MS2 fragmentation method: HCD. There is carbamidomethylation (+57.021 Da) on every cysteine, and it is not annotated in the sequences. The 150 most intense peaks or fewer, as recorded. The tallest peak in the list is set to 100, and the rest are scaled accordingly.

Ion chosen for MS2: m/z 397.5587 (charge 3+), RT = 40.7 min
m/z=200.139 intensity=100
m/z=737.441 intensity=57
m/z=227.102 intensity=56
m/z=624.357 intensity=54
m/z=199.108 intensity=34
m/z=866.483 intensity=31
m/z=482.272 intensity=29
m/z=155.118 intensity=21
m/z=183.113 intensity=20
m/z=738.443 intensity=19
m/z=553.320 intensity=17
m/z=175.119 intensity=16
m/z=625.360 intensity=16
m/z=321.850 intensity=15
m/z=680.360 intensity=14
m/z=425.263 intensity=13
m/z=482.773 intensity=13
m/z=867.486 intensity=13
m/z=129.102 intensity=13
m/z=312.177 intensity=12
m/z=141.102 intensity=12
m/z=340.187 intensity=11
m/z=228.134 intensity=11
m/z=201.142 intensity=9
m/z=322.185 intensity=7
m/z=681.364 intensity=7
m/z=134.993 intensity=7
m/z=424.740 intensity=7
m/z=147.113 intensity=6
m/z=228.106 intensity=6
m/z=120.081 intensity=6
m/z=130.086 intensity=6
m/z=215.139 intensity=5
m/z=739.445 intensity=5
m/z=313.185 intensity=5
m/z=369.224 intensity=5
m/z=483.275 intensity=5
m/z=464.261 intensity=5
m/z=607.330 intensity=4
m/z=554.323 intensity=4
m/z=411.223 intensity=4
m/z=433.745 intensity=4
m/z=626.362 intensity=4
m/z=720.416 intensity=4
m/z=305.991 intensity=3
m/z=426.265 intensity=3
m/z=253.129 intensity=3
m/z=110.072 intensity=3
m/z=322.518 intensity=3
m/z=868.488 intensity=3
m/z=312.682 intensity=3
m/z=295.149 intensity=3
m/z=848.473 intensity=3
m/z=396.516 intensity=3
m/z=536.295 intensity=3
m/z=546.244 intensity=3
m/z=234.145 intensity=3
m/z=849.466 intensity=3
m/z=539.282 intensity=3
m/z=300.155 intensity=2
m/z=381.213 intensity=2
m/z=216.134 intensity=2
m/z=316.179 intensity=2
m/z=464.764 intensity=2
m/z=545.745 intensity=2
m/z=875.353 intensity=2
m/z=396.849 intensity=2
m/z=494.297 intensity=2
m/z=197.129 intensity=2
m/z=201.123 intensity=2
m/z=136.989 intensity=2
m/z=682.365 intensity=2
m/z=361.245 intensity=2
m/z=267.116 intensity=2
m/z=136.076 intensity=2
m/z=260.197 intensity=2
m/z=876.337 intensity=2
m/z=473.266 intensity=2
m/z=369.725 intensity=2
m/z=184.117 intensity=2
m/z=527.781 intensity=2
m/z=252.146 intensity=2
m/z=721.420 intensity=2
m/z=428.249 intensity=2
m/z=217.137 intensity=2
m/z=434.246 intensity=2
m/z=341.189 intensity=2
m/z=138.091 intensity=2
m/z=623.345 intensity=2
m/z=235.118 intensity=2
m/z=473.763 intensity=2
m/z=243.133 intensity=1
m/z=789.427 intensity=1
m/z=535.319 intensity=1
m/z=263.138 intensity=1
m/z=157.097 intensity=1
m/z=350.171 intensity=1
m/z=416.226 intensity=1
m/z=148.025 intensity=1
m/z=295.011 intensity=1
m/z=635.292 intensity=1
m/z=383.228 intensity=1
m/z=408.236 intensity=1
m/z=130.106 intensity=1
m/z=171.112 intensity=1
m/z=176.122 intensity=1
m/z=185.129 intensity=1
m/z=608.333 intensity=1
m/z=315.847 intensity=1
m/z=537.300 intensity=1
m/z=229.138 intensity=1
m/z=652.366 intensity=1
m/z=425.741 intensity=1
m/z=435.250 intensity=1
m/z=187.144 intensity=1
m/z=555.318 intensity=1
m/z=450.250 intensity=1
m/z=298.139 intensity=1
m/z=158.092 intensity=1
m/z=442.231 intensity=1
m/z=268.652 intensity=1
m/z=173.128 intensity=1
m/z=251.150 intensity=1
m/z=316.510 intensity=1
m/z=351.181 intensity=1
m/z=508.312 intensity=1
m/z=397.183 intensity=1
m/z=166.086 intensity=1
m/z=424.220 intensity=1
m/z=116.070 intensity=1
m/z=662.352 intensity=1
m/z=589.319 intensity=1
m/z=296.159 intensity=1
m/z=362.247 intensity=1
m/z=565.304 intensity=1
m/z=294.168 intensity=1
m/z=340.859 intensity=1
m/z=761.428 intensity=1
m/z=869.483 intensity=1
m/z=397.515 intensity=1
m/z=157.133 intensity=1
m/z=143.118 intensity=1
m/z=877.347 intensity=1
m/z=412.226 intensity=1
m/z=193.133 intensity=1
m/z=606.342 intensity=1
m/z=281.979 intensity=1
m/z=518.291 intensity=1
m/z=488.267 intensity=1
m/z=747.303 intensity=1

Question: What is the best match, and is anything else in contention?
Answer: NIPEIAQLHR
Conf.: 99%

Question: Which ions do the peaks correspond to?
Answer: 110.072 [Imm-H], 157.133 [int(IA-CO)], 158.092 [y1-NH3], 175.119 [y1], 176.122 [y1 M+1], 185.129 [int(IA)], 199.108 [int(PE-CO)], 200.139 [a2], 201.142 [a2 M+1], 215.139 [int(EI-CO)], 227.102 [int(PE)], 228.106 [int(PE) M+1], 228.134 [b2], 229.138 [b2 M+1], 243.133 [int(EI)], 251.150 [int(LH)], 268.652 [y4-NH3^2+], 294.168 [y2-H2O], 295.149 [y2-NH3], 312.177 [y2], 313.185 [int(IAQ)], 321.850 [y8^3+], 322.185 [y8^3+ M+1], 322.518 [y8^3+ M+2], 340.187 [int(IPE)], 341.189 [int(IPE) M+1], 369.224 [y6^2+], 369.725 [y6^2+ M+1], 408.236 [y3-NH3], 411.223 [int(PEIA)], 412.226 [int(PEIA) M+1], 424.740 [y7-H2O^2+], 425.263 [y3], 426.265 [y3 M+1], 433.745 [y7^2+], 434.246 [y7^2+ M+1], 442.231 [int(EIAQ)], 473.266 [y8-H2O^2+], 473.763 [y8-H2O^2+ M+1], 482.272 [y8^2+], 482.773 [y8^2+ M+1], 483.275 [y8^2+ M+2], 536.295 [y4-NH3], 537.300 [y4-NH3 M+1], 539.282 [int(PEIAQ)], 553.320 [y4], 554.323 [y4 M+1], 607.330 [y5-NH3], 608.333 [y5-NH3 M+1], 624.357 [y5], 625.360 [y5 M+1], 626.362 [y5 M+2], 652.366 [int(PEIAQL)], 720.416 [y6-NH3], 721.420 [y6-NH3 M+1], 737.441 [y6], 738.443 [y6 M+1], 739.445 [y6 M+2], 848.473 [y7-H2O], 866.483 [y7], 867.486 [y7 M+1], 868.488 [y7 M+2]